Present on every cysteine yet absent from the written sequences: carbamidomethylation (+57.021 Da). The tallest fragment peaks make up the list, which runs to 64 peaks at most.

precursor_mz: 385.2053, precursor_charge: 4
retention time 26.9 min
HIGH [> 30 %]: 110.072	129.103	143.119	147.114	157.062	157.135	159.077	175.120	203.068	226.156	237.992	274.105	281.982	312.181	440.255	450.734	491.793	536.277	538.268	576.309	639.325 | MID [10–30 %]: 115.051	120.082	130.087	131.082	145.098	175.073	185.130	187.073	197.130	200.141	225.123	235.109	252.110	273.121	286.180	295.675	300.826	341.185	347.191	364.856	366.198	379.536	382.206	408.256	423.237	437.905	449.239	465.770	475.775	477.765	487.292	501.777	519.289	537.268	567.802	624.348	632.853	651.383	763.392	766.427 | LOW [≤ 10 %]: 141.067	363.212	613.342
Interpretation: SDALNSAIDKM(ox)TKK (firm, 99%)
Modified residues: oxidation on M11 | Calculated mass: 1536.7818 Da | Precursor error: +6.7 ppm | Intensity explained: 33% | Bond coverage: 9 of 13 | Protein: Catenin alpha-1 (CTNNA1, P35221) | Protein's organism: Homo sapiens | Measured neutral mass: 1536.792 Da | Residues whose order the peaks leave open: S1-D2, K10-K13
Peak labels:
y1-H2O 129.103
y1-NH3 130.087
y1 147.114
a2 175.073
b2 203.068
int. NSA 273.121
b3 274.105
y7-CH4SO++ 408.256
y7++ 440.255
y8++ 475.775
y9-CH4SO++ 487.292
y9++ 519.289
y10-NH3++ 567.802
y10++ 576.309
y11-NH3++ 624.348
y11++ 632.853
y5 651.383
y6 766.427

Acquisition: Sample species: Homo sapiens. Proteins were cut into peptides with trypsin. Acquired with HCD fragmentation.